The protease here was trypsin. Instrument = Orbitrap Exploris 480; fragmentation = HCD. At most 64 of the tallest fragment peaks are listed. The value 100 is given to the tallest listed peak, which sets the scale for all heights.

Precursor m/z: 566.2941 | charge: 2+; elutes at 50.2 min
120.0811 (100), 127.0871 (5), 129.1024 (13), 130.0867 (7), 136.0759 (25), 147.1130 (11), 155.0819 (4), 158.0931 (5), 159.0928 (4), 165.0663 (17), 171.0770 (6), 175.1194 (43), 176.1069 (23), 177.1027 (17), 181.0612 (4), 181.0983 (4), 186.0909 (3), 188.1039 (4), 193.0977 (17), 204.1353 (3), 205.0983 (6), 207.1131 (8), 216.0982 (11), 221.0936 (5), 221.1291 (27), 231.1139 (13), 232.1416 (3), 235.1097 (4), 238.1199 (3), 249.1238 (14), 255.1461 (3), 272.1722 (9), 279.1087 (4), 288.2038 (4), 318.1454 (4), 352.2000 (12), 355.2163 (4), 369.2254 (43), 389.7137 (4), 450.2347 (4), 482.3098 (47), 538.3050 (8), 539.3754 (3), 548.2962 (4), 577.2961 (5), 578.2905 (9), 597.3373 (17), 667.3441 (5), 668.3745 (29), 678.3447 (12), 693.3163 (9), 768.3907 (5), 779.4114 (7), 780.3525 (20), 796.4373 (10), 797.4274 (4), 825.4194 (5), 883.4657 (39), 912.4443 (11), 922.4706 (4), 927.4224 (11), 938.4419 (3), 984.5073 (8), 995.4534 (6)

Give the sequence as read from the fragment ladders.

The precursor at m/z 566.2941, charge 2+, has a neutral mass of 1130.574 Da.

y-ion series, C-terminus onward, starting at 19.018 (water plus a proton):
y1 175.1194: +156.1016 = R
y2 272.1722: +97.0528 = P
y3 369.2254: +97.0532 = P
y4 482.3098: +113.0844 = L/I
y5 597.3373: +115.0275 = D
y6 668.3745: +71.0372 = A
y7 796.4373: +128.0628 = Q
y8 883.4657: +87.0284 = S
y9 984.5073: +101.0416 = T
Delta (MH+ - last y): 147.07 = F

With a calculated mass of 1130.572 Da, FTSQADLPPR is the matched peptide. Telling L from I takes more than these masses.

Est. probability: 99%
Labelled peaks: 175.1194 is y1, 272.1722 is y2, 369.2254 is y3, 482.3098 is y4, 597.3373 is y5, 668.3745 is y6, 796.4373 is y7, 883.4657 is y8, 984.5073 is y9, 249.1238 is b2, 158.0931 is y1-NH3, 255.1461 is y2-NH3, 352.2000 is y3-NH3, 779.4114 is y7-NH3, 389.7137 is y7-H2O 2+, 231.1139 is b2-H2O, 318.1454 is b3-H2O, 221.1291 is a2, 188.1039 is int SQ-CO, 216.0982 is int SQ, 120.0811 is F immonium